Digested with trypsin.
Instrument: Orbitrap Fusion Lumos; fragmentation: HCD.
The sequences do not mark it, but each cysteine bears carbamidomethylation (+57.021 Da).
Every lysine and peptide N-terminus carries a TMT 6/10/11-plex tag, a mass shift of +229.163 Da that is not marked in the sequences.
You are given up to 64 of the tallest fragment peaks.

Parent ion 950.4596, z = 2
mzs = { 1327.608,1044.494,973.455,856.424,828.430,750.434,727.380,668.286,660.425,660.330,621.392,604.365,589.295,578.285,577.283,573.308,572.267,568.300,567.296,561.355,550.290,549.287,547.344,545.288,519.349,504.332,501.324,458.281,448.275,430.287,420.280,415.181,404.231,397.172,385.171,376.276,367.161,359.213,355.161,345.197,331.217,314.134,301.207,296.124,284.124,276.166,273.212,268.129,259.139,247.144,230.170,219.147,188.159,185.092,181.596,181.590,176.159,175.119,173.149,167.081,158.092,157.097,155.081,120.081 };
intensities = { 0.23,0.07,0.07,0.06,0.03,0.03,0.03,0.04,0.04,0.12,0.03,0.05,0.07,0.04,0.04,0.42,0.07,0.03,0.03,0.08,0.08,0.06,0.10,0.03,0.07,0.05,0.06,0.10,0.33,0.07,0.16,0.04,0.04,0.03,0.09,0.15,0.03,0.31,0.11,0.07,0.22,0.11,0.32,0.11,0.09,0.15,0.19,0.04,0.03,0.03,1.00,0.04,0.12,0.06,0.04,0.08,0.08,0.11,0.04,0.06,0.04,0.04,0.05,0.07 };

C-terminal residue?
Arginine, written R.

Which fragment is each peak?
mz,ion
175.119,y1
276.166,y2
589.295,y5
660.330,y6
973.455,y9
1044.494,y10
1327.608,y13
359.213,b1
458.281,b2
573.308,b3
727.380,b5
856.424,b6
158.092,y1-NH3
259.139,y2-NH3
572.267,y5-NH3
331.217,a1
430.287,a2
828.430,a6
284.124,internal PGE
296.124,internal PSE-H2O
314.134,internal PSE
355.161,internal PGEA
385.171,internal EAPS
415.181,internal PSET
230.170,tag ion

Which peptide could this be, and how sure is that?
EVDPGEAPSEAPSETR [99%]

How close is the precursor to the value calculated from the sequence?
The computed m/z is 950.4603; the error is therefore -0.7 ppm.

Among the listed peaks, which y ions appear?
y1, y2, y5, y6, y9, y10 and y13.